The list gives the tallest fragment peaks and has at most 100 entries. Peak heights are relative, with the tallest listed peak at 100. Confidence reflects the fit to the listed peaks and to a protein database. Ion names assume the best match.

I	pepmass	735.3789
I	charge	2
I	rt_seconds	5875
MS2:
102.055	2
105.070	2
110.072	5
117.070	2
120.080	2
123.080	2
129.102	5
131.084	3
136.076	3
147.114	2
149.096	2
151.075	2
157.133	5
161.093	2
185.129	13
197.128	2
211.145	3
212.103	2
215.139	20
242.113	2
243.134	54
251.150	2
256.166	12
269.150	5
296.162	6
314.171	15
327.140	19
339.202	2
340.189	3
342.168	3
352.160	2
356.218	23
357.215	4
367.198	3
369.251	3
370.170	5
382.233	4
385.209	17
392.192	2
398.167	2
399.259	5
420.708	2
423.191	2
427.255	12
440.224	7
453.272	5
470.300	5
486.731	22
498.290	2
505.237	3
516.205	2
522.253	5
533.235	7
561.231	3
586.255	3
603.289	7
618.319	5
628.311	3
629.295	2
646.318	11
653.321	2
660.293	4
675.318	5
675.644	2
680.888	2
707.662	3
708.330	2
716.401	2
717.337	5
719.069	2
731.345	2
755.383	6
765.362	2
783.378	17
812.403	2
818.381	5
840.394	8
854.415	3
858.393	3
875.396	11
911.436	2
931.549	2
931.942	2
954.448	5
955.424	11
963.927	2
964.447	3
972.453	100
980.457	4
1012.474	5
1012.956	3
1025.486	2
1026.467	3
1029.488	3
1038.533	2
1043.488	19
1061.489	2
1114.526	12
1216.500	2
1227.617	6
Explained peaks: 327.140 is y3; 440.224 is y4; 603.289 is y5; 731.345 is y6; 818.381 is y7; 875.396 is y8; 972.453 is y9; 486.731 is y9++; 1043.488 is y10; 522.253 is y10++; 1114.526 is y11; 1227.617 is y12; 243.134 is b2; 356.218 is b3; 427.255 is b4; 498.290 is b5; 586.255 is y5-NH3; 954.448 is y9-H2O; 955.424 is y9-NH3; 1025.486 is y10-H2O; 1026.467 is y10-NH3; 215.139 is a2; 399.259 is a4; 470.300 is a5; 157.133 is internal LA-CO; 185.129 is internal LA; 242.113 is internal PGS; 251.150 is internal LH; 256.166 is internal LAA; 296.162 is internal ELA-H2O; 314.171 is internal ELA; 370.170 is internal PGSQ; 385.209 is internal ELAA; 533.235 is internal PGSQY; 646.318 is internal PGSQYL; 102.055 is imm E; 110.072 is imm H; 136.076 is imm Y
Peptide: LELAAPGSQYLHGN
Reliability: probable, 90%
Elemental formula: C65H100N18O21
Theoretical neutral mass: 1468.7310 Da
Share of listed intensity explained: 71%
Cleavages seen: 10 of 13
Precursor neutral mass: 1468.743 Da

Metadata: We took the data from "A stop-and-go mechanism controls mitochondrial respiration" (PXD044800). The biological material was derived from Saccharomyces cerevisiae. Conditions of this sample: material: mitochondria. Protease: trypsin. Instrument of acquisition: Orbitrap Exploris 480.